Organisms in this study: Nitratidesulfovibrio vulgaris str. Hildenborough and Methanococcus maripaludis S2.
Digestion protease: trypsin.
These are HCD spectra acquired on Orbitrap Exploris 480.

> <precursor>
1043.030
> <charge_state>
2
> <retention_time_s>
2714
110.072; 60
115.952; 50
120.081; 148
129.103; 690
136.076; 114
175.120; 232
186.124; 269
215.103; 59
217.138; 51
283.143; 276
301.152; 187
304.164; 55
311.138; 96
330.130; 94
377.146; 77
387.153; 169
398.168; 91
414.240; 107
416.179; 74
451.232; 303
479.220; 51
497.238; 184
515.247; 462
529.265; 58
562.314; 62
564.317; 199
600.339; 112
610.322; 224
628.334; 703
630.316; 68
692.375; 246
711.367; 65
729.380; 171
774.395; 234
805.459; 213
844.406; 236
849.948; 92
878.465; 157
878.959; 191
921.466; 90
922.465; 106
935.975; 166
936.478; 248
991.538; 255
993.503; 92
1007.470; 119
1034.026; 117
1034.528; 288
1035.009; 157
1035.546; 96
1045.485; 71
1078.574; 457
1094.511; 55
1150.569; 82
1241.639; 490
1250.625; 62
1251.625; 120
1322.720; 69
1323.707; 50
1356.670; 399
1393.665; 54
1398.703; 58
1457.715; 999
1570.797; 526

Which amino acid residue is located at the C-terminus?
Arginine, R.

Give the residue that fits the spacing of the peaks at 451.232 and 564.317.
That is a gap of 113.085, so it matches leucine or isoleucine (L/I) (residue mass 113.084).

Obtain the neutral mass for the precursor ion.
Multiplying (m/z − 1.00728) by 2 gives a neutral mass of 2084.045 Da.

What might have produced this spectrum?
* VDDGKITDYSWLQIFER [99%]

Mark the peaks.
F immonium 120.081
Y immonium 136.076
y1 175.120
internal-GK 186.124
b2 215.103
internal-DGK 301.152
y2 304.164
b3 330.130
b4 387.153
internal-DGKI 414.240
internal-DDGK 416.179
y3 451.232
b5-H2O 497.238
b5 515.247
y4 564.317
a6 600.339
b6-H2O 610.322
b6 628.334
y5 692.375
b7-H2O 711.367
b7 729.380
y6 805.459
b8 844.406
y13^2 849.948
y14^2 878.465
y15^2 935.975
y15^2 13C 936.478
y7 991.538
b9 1007.470
prec-H2O^2 1034.026
y8 1078.574
b10 1094.511
y9 1241.639
y10 1356.670
b12 1393.665
y11 1457.715
y12 1570.797
Likely co-fragmented peptide: FYFNDFTDLFPDMKQR, 2+, precursor 1042.49. Ions: b2 311.138, y4 562.314, y6 774.395, y7 921.466, y10 1250.625